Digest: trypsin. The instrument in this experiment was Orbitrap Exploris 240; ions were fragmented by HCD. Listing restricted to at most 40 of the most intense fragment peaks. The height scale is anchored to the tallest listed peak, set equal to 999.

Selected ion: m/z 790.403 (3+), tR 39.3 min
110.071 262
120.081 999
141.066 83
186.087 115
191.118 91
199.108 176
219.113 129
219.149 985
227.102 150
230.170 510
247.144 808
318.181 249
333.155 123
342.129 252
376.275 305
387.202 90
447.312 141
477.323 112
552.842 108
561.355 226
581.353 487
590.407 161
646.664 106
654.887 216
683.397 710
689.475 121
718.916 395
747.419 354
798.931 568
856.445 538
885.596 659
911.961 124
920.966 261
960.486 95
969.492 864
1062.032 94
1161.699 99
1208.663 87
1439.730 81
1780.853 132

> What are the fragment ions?
120.081  imm(F)
186.087  int AN
191.118  int FA-28
199.108  int PE-28
219.113  int FA
219.149  a2
227.102  int PE
230.170  whole tag
247.144  b2
318.181  b3
333.155  int FAN
342.129  int PED
376.275  y1
447.312  y2
552.842  y6^2+
561.355  y3
581.353  y7^2+
654.887  y8^2+
683.397  y9^2+
718.916  y10^2+
747.419  y5
798.931  y11^2+
856.445  y12^2+
911.961  y13-18^2+
920.966  y13^2+
960.486  y14-18^2+
969.492  y14^2+
1062.032  y16^2+
1161.699  y7

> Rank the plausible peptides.
VFANPEDC[+57.0215]AGFGK[+229.1629]GENAK[+229.1629]
Match confidence: 0.99